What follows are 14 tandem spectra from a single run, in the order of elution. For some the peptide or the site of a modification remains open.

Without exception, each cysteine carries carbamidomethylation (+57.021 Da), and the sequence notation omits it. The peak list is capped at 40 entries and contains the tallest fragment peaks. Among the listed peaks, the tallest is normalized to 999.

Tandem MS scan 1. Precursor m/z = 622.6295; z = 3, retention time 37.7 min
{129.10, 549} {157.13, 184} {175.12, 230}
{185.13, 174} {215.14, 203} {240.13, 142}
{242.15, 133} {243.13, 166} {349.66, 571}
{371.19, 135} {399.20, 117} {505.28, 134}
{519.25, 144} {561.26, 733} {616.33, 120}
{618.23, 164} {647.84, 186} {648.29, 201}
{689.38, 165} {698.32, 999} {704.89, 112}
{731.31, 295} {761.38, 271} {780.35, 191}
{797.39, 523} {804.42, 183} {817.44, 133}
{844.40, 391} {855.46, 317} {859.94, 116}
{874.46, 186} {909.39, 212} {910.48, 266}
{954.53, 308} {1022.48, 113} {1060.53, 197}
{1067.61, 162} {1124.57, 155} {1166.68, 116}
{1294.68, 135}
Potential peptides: {"RGCDELLIESEW(diox)AQK": "speculative"}
Fragment ions:
ion	m/z
y(6)	780.35
y(7)	909.39
y(8)	1022.48
b(5)	618.23
b(6)	731.31
b(7)	844.40
y(1)-H2O	129.10

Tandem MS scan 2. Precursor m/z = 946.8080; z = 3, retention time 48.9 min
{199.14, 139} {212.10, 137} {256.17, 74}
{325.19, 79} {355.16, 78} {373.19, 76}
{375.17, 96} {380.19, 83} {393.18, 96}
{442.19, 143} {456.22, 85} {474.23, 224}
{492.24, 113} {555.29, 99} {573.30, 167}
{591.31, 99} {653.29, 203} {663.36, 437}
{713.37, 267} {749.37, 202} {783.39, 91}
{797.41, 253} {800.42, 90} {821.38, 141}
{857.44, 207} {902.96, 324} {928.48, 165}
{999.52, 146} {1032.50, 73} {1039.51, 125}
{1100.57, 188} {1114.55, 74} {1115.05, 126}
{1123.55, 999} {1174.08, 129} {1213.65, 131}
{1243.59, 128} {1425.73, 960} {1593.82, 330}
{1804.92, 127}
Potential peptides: {"VVGSFTPAGESPNPAPDLTAAGHPIMFR with an M+2 precursor": "firm"}
Modified residues: none
Elemental formula: C127H194N34O38S
Fragment ions:
ion	m/z
y(5)	663.36
y(6)	800.42
y(7)	857.44
y(8)	928.48
y(9)	999.52
y(10)	1100.57
y(11)	1213.65
y(13)	1425.73
y(13) 2+	713.37
y(15)	1593.82
y(15) 2+	797.41
y(17)	1804.92
y(17) 2+	902.96
y(20) 2+	1039.51
y(22) 2+	1123.55
y(23) 2+	1174.08
b(2)	199.14
b(3)	256.17
b(6)	591.31
b(11)	1032.50
b(13)	1243.59
y(6)-NH3	783.39
y(22)-H2O 2+	1114.55
y(22)-NH3 2+	1115.05
b(4)-H2O	325.19
b(6)-H2O	573.30
internal PN	212.10
internal PAGE	355.16
internal PNPA	380.19
internal GSFT	393.18
internal PAGES	442.19

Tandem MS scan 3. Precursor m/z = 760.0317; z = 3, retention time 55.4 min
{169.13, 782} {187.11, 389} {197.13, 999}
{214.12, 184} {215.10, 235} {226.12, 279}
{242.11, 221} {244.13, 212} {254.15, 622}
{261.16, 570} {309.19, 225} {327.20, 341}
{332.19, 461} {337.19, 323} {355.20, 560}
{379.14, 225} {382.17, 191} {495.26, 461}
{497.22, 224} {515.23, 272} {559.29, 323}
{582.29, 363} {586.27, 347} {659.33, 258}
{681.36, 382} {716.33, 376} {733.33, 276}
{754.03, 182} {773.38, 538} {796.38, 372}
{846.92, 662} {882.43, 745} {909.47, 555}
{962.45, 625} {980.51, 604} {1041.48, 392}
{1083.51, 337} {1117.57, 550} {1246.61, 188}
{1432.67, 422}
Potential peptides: {"(+26)-LGGTCAFIDAEHALDVSYANK": "good"}
Modified residues: an acetaldehyde adduct on the N-terminus
Error: -0.1 ppm
Fragment ions:
ion	m/z
y(2)	261.16
y(3)	332.19
y(4)	495.26
y(5)	582.29
y(6)	681.36
y(7)	796.38
y(8)	909.47
y(9)	980.51
y(10)	1117.57
y(10) 2+	559.29
y(11)	1246.61
y(12) 2+	659.33
y(13)	1432.67
y(14) 2+	773.38
y(15) 2+	846.92
y(16) 2+	882.43
y(17) 2+	962.45
y(19) 2+	1041.48
b(2)	197.13
b(3)	254.15
b(4)	355.20
b(5)	515.23
b(6)	586.27
b(7)	733.33
y(2)-NH3	244.13
b(4)-H2O	337.19
b(5)-H2O	497.22
a(2)	169.13
a(4)	327.20
precursor-H2O 3+	754.03
internal VS	187.11
internal DV	215.10
internal CAF	379.14

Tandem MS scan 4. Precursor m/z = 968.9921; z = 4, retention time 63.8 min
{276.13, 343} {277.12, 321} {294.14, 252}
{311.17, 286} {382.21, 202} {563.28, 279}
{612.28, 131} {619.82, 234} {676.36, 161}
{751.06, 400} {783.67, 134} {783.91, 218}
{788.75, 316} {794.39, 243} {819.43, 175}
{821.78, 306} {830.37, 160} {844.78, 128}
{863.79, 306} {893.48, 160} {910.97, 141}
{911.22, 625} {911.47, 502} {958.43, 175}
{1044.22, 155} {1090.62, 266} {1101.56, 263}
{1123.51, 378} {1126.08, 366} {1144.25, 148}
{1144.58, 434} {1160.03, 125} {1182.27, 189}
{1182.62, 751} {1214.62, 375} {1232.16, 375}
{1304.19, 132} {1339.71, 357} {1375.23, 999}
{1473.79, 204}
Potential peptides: {"IATAHFFAEHILSQASALRDAIVSGAAPVNAM(ox)TAEQF with an M+1 precursor": "good"}
Modified residues: oxidation on M32
Elemental formula: C172H267N47O53S
Fragment ions:
ion	m/z
y(2)	294.14
y(10)	1123.51
b(10) 2+	563.28
b(11) 2+	619.82
b(12) 2+	676.36
b(14) 2+	783.91
b(15) 2+	819.43
b(21) 2+	1126.08
b(21) 3+	751.06
b(22) 2+	1182.62
b(22) 3+	788.75
b(23) 2+	1232.16
b(23) 3+	821.78
b(25) 2+	1304.19
b(26) 2+	1339.71
b(26) 3+	893.48
b(27) 2+	1375.23
b(31) 3+	1044.22
y(2)-H2O	276.13
y(2)-NH3	277.12
y(23)-H2O 2+	1144.58
internal PVN	311.17
internal APVN	382.21

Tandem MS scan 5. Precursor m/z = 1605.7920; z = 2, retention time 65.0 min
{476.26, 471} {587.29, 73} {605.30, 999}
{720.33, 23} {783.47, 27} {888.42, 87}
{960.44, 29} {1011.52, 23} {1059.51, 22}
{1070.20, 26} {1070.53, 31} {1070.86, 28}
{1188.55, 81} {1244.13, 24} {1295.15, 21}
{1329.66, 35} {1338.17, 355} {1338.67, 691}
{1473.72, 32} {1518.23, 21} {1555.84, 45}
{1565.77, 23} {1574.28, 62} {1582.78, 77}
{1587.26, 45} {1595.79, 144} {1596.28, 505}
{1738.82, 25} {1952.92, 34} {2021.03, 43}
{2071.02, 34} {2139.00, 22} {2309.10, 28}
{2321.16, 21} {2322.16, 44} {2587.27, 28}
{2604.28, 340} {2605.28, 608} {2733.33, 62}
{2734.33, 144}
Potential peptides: {"VTAFDSTHTVESVVMSFIVNRPADEPGFR with an M+2 precursor": "good"}
Modified residues: none
Elemental formula: C142H218N38O45S
Fragment ions:
ion	m/z
y(4)	476.26
y(5)	605.30
y(6)	720.33
y(8)	888.42
y(18)	2021.03
y(22) 2+	1244.13
y(24) 2+	1338.17
b(9)	960.44
b(10)	1059.51
b(11)	1188.55
b(14)	1473.72
b(21)	2321.16
b(24)	2604.28
b(25)	2733.33
y(5)-H2O	587.29
y(24)-NH3 2+	1329.66
b(24)-NH3	2587.27
precursor-H2O 2+	1595.79
precursor-NH3 2+	1596.28
y(24) 2+ isotope	1338.67
b(21) isotope	2322.16
b(24) isotope	2605.28
b(25) isotope	2734.33

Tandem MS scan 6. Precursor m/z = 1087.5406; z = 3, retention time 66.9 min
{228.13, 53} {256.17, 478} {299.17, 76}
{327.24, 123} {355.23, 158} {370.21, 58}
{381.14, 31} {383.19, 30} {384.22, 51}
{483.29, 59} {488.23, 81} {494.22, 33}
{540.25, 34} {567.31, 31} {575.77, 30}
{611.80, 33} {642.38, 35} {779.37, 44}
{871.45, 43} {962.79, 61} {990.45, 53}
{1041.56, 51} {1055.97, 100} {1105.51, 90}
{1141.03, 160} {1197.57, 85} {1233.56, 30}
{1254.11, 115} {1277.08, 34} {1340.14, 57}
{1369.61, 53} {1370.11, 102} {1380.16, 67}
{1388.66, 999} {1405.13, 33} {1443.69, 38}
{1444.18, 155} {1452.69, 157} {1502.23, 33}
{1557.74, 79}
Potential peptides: {"ALAVQPGDLLAVMSAGAYGFTMSSNYNTRPR with an M+2 precursor": "good"}
Modified residues: none
Elemental formula: C142H224N40O44S2
Fragment ions:
ion	m/z
y(18) 2+	990.45
y(19) 2+	1055.97
y(20) 2+	1105.51
y(21) 2+	1141.03
y(22) 2+	1197.57
y(23) 2+	1254.11
y(25) 2+	1340.14
y(26) 2+	1388.66
y(27) 2+	1452.69
y(28) 2+	1502.23
b(3)	256.17
b(4)	355.23
b(5)	483.29
y(26)-NH3 2+	1380.16
y(27)-H2O 2+	1443.69
y(27)-NH3 2+	1444.18
a(4)	327.24
internal VQ	228.13
internal AVQ	299.17
internal PGDL	383.19
internal PGDLLA	567.31

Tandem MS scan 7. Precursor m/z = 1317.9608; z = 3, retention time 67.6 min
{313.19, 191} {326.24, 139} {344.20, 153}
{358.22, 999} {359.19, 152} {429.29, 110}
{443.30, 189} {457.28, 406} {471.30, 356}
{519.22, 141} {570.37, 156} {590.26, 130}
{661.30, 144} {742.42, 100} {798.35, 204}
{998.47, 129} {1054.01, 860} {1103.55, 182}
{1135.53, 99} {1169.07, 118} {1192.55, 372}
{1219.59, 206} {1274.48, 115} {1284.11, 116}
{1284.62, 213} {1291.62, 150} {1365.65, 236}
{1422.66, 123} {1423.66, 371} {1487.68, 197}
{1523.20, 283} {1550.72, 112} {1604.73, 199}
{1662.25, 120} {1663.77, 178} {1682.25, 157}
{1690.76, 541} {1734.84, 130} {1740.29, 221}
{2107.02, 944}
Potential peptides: {"ILMLVGDYAEDYETMVPFQALQMVGHTVHAACPDK with an M+2 precursor": "firm"}
Modified residues: only the fixed ones
Elemental formula: C175H269N43O53S4
Fragment ions:
ion	m/z
y(3)	359.19
y(4)	519.22
y(5)	590.26
y(6)	661.30
y(7)	798.35
y(9)	998.47
y(10)	1135.53
y(11)	1192.55
y(12)	1291.62
y(13)	1422.66
y(14)	1550.72
y(16)	1734.84
y(19)	2107.02
y(19) 2+	1054.01
y(20) 2+	1103.55
y(21) 2+	1169.07
y(22) 2+	1219.59
y(23) 2+	1284.11
y(24) 2+	1365.65
y(26) 2+	1487.68
y(27) 2+	1523.20
y(28) 2+	1604.73
y(29) 2+	1662.25
y(30) 2+	1690.76
y(31) 2+	1740.29
b(3)	358.22
b(4)	471.30
b(5)	570.37
b(7)	742.42
y(30)-NH3 2+	1682.25
a(4)	443.30
internal MLV	344.20
internal LMLV	457.28
y(23) 2+ isotope	1284.62
y(13) isotope	1423.66

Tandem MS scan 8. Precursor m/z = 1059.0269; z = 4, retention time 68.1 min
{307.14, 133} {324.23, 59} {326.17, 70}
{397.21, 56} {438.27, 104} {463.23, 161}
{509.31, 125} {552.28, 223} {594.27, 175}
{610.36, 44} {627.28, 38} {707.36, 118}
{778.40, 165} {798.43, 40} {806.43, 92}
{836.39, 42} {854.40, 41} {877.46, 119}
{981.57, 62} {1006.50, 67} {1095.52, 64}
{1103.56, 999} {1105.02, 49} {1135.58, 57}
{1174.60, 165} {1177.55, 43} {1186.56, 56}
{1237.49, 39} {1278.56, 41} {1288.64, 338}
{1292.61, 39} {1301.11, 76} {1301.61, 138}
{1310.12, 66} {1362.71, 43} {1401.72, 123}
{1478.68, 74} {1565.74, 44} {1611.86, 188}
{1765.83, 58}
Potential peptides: {"LKPDQM(ox)QGGCFSISSLGGLGGTYFTPIINAPEVAIMGVCK with an M+3 precursor": "fair", "LKPDQM(ox)QGGCFSISSLGGIGGTYFTPIINAPEVAIMGVCK with an M+3 precursor": "speculative"}
Fragment ions for the leading candidate:
ion	m/z
y(2)	307.14
y(4)	463.23
y(5)	594.27
y(6)	707.36
y(7)	778.40
y(8)	877.46
y(9)	1006.50
y(10)	1103.56
y(10) 2+	552.28
y(11)	1174.60
y(12)	1288.64
y(13)	1401.72
y(15)	1611.86
y(15) 2+	806.43
b(11)	1278.56
b(13)	1478.68
b(16)	1765.83
b(25) 2+	1310.12
b(22)-H2O 2+	1095.52
b(23)-NH3 2+	1177.55
b(25)-H2O 2+	1301.11
b(25)-NH3 2+	1301.61
internal PII	324.23
internal PEV	326.17
internal APEV	397.21
internal PIIN	438.27
internal PIINA	509.31

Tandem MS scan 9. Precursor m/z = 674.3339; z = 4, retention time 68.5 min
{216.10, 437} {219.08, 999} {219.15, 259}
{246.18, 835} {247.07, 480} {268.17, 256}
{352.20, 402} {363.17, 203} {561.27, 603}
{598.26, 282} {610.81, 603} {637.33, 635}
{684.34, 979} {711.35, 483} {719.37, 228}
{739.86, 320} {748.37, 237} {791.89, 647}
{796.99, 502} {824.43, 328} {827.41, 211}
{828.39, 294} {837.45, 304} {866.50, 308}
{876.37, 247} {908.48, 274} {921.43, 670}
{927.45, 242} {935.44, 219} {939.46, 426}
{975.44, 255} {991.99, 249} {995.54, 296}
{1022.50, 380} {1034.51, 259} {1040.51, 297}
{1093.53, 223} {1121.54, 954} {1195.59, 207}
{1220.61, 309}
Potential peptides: {"DMITHILDTASQFVSLSDSDRDVK with an M+1 precursor": "firm"}
Modified residues: none
Elemental formula: C114H185N31O42S
Fragment ions:
ion	m/z
y(2)	246.18
y(6)	719.37
y(8)	921.43
y(9)	1034.51
y(10)	1121.54
y(10) 2+	561.27
y(11)	1220.61
y(11) 2+	610.81
y(12) 2+	684.34
y(13) 2+	748.37
y(14) 2+	791.89
y(15) 2+	827.41
y(17) 2+	935.44
y(18) 2+	991.99
b(2)	247.07
b(5)	598.26
b(6)	711.35
b(7)	824.43
b(8)	939.46
b(9)	1040.51
y(13)-NH3 2+	739.86
b(9)-H2O	1022.50
b(10)-H2O	1093.53
a(2)	219.08
internal SQ	216.10
internal ITH	352.20
internal SQF	363.17

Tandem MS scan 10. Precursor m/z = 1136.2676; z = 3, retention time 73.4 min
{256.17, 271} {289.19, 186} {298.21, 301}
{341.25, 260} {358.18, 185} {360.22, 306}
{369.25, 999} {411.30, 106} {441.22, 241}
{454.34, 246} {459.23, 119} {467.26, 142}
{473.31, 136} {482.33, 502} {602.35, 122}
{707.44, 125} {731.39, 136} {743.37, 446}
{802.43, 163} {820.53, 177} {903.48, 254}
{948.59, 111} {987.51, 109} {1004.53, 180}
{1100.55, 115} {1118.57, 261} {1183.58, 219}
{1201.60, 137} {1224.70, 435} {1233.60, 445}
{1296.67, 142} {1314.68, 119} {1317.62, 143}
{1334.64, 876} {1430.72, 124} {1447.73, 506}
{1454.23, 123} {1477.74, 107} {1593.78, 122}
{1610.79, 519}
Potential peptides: {"ILAALPAGLQFEPLM(ox)TLYLTDNTTAEEIAAAK with an M+1 precursor": "firm"}
Modified residues: oxidation on M15
Elemental formula: C154H249N35O49S
Fragment ions:
ion	m/z
y(3)	289.19
y(4)	360.22
y(5)	473.31
y(6)	602.35
y(7)	731.39
y(8)	802.43
y(9)	903.48
y(10)	1004.53
y(11)	1118.57
y(12)	1233.60
y(13)	1334.64
y(14)	1447.73
y(15)	1610.79
b(3)	298.21
b(4)	369.25
b(5)	482.33
b(8)	707.44
b(9)	820.53
b(10)	948.59
b(12)	1224.70
y(10)-NH3	987.51
y(11)-H2O	1100.55
y(13)-NH3	1317.62
y(15)-NH3	1593.78
y(27)-NH3 2+	1454.23
a(4)	341.25
a(5)	454.34
internal LAA	256.17
internal PLM(ox)	358.18
internal PLM(ox)T	459.23
internal PAGLQ	467.26

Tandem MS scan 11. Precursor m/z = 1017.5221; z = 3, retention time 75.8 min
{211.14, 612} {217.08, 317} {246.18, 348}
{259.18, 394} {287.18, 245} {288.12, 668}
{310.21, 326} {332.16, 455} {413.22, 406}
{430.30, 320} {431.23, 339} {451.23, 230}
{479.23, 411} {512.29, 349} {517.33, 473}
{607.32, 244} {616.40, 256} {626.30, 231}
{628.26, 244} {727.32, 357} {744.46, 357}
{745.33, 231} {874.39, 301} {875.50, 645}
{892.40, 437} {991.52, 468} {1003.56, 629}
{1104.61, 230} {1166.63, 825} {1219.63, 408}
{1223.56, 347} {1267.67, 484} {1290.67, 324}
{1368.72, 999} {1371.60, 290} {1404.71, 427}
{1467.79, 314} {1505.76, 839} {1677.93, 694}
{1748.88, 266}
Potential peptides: {"TDAVDGSVFPYAFPLVTTYQMQVSAIVK with an M+3 precursor": "firm"}
Modified residues: none
Elemental formula: C141H215N31O42S
Fragment ions:
ion	m/z
y(2)	246.18
y(4)	430.30
y(5)	517.33
y(6)	616.40
y(7)	744.46
y(8)	875.50
y(9)	1003.56
y(10)	1166.63
y(11)	1267.67
y(12)	1368.72
y(13)	1467.79
y(15)	1677.93
b(2)	217.08
b(3)	288.12
b(8)	745.33
b(9)	892.40
b(12)	1223.56
b(7)-H2O	628.26
b(8)-H2O	727.32
b(9)-H2O	874.39
internal PL	211.14
internal PLV	310.21
internal PYA	332.16
internal SVFP	431.23
internal FPYA	479.23

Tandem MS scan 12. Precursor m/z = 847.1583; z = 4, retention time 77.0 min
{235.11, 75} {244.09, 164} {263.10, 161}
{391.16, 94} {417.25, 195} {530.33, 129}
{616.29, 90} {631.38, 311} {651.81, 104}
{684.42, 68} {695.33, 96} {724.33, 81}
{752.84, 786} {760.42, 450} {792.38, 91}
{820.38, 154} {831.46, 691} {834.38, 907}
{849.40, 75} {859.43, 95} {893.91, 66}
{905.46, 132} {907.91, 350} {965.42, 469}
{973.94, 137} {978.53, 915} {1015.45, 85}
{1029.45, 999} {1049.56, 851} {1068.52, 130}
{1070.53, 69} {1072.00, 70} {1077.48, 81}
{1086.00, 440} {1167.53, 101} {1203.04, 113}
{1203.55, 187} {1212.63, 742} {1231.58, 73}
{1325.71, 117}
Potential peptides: {"DGTRQPHLYYASDYFDQLYAFAETLIER with an M+3 precursor": "firm"}
Modified residues: none
Elemental formula: C155H220N38O48
Fragment ions:
ion	m/z
y(3)	417.25
y(4)	530.33
y(5)	631.38
y(6)	760.42
y(7)	831.46
y(8)	978.53
y(9)	1049.56
y(10)	1212.63
y(11)	1325.71
b(7)	792.38
b(8)	905.46
b(9)	1068.52
b(10)	1231.58
b(10) 2+	616.29
b(11) 2+	651.81
b(12) 2+	695.33
b(13) 2+	752.84
b(14) 2+	834.38
b(15) 2+	907.91
b(16) 2+	965.42
b(17) 2+	1029.45
b(18) 2+	1086.00
b(18) 3+	724.33
b(19) 2+	1167.53
b(20) 2+	1203.04
b(18)-NH3 2+	1077.48
internal YA	235.11
internal DQ	244.09
internal FD	263.10
internal FDQ	391.16
b(20) 2+ isotope	1203.55

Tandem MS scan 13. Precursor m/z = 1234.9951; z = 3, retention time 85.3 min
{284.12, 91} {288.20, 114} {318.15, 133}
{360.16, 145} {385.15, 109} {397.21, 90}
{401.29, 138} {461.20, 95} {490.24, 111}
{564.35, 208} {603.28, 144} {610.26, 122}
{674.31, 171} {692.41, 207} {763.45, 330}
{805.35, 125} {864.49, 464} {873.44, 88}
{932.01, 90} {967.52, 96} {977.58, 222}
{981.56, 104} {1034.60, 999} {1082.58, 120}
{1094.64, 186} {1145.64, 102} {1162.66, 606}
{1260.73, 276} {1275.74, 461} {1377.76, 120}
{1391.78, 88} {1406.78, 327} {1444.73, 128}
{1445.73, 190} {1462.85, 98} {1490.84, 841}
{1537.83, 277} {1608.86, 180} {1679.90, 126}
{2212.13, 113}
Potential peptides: {"VMPADIVVRLPDAIPFDTAAAMMLQGLTAQYLIR with an M+2 precursor": "firm"}
Modified residues: none
Elemental formula: C167H274N42O46S3
Fragment ions:
ion	m/z
y(2)	288.20
y(3)	401.29
y(4)	564.35
y(5)	692.41
y(6)	763.45
y(7)	864.49
y(8)	977.58
y(9)	1034.60
y(10)	1162.66
y(11)	1275.74
y(12)	1406.78
y(13)	1537.83
y(14)	1608.86
y(15)	1679.90
b(9)	981.56
b(10)	1094.64
b(13)	1377.76
b(14)	1490.84
b(21) 2+	1082.58
y(10)-NH3	1145.64
a(14)	1462.85
internal PAD	284.12
internal PFD	360.16
internal PADI	397.21
internal PFDT	461.20
internal PFDTAA	603.28

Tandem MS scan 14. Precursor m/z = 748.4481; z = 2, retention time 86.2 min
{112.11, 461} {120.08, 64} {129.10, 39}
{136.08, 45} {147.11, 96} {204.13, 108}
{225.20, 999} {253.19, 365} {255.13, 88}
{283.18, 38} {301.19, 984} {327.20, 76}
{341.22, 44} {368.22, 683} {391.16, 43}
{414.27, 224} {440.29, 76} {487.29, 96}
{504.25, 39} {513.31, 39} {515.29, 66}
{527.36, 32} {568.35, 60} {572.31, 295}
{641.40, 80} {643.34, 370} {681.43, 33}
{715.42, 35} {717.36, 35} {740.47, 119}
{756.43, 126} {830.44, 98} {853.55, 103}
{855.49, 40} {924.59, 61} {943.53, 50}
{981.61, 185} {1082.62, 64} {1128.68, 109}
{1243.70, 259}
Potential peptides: {"(+26)-LLDFGAIVNILPGK": "good"}
Modified residues: an acetaldehyde adduct on the N-terminus
Error: +0.4 ppm
Fragment ions:
ion	m/z
y(1)	147.11
y(2)	204.13
y(3)	301.19
y(4)	414.27
y(5)	527.36
y(6)	641.40
y(7)	740.47
y(8)	853.55
y(9)	924.59
y(10)	981.61
y(11)	1128.68
y(12)	1243.70
b(2)	253.19
b(3)	368.22
b(4)	515.29
b(5)	572.31
b(6)	643.34
b(7)	756.43
b(8)	855.49
b(10)	1082.62
y(1)-H2O	129.10
y(3)-H2O	283.18
a(1)	112.11
a(2)	225.20
a(4)	487.29
internal IVN	327.20
internal NIL	341.22
internal DFGA	391.16
internal IVNI	440.29
Imm-F	120.08

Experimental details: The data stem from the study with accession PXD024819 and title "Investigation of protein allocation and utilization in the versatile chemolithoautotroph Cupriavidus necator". The sample under study is from Cupriavidus necator H16. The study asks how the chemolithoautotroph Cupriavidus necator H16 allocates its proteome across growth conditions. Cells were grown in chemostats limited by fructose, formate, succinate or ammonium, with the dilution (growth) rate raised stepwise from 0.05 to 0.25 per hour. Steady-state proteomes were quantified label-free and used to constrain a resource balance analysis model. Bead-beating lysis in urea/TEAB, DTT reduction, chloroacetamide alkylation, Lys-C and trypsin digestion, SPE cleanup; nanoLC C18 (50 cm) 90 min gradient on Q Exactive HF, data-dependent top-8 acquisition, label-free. Sample details: strain: H16 (DSM 428); genome: GCA_000009285.2; material: whole cells; setting: chemostat steady state; medium: minimal medium, ammonium limitation (fructose carbon source); dilution rate: 0.20 per hour. Digested with trypsin. Note that the data were acquired on Q Exactive HF with HCD fragmentation.